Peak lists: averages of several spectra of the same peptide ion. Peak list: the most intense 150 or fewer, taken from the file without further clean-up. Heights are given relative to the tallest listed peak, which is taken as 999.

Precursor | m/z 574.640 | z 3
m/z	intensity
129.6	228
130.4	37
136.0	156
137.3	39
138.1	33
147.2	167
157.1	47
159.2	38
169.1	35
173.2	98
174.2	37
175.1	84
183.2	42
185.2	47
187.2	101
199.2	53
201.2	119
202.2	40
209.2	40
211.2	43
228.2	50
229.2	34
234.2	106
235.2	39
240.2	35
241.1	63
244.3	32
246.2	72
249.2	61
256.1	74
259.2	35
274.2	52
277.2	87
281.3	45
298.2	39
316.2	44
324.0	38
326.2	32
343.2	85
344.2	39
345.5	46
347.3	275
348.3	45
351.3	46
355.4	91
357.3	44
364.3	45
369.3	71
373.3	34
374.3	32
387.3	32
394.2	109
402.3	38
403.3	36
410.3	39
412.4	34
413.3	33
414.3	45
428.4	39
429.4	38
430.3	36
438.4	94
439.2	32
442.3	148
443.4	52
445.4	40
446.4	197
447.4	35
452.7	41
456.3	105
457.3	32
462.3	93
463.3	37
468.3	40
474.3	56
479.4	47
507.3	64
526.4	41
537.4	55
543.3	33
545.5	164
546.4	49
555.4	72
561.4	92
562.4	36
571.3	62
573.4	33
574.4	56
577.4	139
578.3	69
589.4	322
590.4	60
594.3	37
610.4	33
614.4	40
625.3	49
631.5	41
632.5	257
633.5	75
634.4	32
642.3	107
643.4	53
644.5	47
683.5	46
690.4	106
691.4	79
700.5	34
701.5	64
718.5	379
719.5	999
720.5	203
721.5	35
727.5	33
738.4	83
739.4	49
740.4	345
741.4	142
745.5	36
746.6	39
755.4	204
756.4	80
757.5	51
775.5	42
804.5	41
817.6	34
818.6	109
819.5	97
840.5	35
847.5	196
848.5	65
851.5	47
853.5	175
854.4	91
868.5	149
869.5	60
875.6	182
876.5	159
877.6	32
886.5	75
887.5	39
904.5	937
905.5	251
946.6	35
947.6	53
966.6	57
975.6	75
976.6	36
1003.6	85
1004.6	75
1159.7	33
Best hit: ARDVFEEGVSSVVTVK
Assignment confidence: 99%
Alternative assignments: n/a
Molecular formula: C75H124N20O26
Theoretical neutral mass: 1720.8996 Da
Backbone bonds with an ion: 12 of 15
Assignments: {"147.2": "y_1", "246.2": "y_2", "347.3": "y_3", "446.4": "y_4", "545.5": "y_5", "632.5": "y_6", "719.5": "y_7", "818.6": "y_8", "875.6": "y_9", "438.4": "y_9 2+", "343.2": "b_3", "442.3": "b_4", "718.5": "b_6", "847.5": "b_7", "904.5": "b_8", "1003.6": "b_9", "428.4": "y_4-H2O", "561.4": "a_5", "589.4": "b_5 or b_11 2+", "690.4": "y_13 2+ or a_6", "443.4": "b_4 isotope", "447.4": "y_4 isotope", "546.4": "y_5 isotope", "633.5": "y_6 isotope", "720.5": "y_7 isotope", "848.5": "b_7 isotope", "905.5": "b_8 isotope"}

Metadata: The sample was prepared from Zea mays. Frag. method: HCD. Fragment masses are of low resolution, good to about 0.5 m/z.